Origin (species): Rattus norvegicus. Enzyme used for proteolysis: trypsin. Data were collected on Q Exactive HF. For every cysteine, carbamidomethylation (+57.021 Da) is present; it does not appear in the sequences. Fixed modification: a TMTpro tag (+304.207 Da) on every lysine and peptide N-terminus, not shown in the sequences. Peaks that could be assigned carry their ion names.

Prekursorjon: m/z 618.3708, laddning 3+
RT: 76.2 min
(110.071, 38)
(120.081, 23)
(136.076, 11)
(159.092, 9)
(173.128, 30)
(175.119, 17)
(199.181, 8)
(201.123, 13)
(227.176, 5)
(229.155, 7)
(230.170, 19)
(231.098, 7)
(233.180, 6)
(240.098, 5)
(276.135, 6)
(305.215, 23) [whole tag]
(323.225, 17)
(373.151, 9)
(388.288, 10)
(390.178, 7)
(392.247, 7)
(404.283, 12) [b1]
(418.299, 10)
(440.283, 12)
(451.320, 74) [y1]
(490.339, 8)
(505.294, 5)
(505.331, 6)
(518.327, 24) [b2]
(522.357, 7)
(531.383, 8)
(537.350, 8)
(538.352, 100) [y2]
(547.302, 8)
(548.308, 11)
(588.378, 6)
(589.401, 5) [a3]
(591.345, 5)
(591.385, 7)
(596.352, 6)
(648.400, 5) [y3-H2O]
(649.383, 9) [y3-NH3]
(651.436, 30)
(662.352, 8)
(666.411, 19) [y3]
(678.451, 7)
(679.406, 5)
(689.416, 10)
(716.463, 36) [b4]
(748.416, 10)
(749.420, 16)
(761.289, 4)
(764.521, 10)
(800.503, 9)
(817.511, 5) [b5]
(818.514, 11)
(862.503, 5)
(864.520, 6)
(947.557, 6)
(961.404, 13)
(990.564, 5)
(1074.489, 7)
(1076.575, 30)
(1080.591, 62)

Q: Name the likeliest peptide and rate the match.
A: VNVVTEQLQSK
How sure: high, 99%

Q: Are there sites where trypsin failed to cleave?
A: The peptide contains none.

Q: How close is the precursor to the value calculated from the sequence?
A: The expected m/z is 618.3711, making the error -0.5 ppm.